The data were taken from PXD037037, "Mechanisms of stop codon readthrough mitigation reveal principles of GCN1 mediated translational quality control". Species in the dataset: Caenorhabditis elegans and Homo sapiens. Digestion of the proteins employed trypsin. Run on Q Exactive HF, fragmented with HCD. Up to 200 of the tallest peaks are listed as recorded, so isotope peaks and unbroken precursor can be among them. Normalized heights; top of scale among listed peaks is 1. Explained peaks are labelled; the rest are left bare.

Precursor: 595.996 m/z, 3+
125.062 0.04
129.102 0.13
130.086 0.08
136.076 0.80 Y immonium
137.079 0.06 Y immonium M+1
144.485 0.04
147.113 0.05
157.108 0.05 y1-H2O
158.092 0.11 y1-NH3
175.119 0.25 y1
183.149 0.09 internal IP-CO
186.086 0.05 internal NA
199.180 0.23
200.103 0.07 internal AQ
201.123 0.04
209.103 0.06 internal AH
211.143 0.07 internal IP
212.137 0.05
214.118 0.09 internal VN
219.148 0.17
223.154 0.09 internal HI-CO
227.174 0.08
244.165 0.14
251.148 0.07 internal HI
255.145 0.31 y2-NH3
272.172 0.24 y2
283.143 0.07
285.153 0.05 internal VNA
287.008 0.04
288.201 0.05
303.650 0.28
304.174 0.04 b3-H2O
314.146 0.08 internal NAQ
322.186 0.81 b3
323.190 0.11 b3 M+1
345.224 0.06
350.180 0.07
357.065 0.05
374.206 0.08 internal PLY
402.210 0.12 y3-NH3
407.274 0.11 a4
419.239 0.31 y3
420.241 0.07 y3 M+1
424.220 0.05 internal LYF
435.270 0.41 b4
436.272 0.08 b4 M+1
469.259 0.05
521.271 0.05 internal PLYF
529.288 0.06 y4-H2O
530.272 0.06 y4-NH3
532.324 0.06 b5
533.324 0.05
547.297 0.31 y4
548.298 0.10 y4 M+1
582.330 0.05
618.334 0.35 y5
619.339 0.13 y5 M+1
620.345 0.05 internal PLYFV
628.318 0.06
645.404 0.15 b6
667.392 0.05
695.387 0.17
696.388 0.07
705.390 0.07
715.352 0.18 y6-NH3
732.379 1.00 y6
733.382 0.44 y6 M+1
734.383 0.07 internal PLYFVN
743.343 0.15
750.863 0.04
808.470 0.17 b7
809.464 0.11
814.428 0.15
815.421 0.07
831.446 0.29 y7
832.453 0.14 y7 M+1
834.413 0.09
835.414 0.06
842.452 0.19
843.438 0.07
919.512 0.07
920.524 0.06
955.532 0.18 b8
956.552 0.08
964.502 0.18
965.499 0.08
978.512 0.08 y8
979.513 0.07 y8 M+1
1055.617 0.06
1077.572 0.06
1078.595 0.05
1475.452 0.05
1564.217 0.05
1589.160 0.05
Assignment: IAHIPLYFVNAQFPR, probability 99%
Calculated mass: 1784.9726 Da
Backbone bonds with an ion: 12 of 14
Protein: Aladin (AAAS, Q9NRG9)
Protein positions: 479-493
Protein's organism: Homo sapiens
Neutral mass: 1784.966 Da
Order not fixed by the main ion series: I1-H3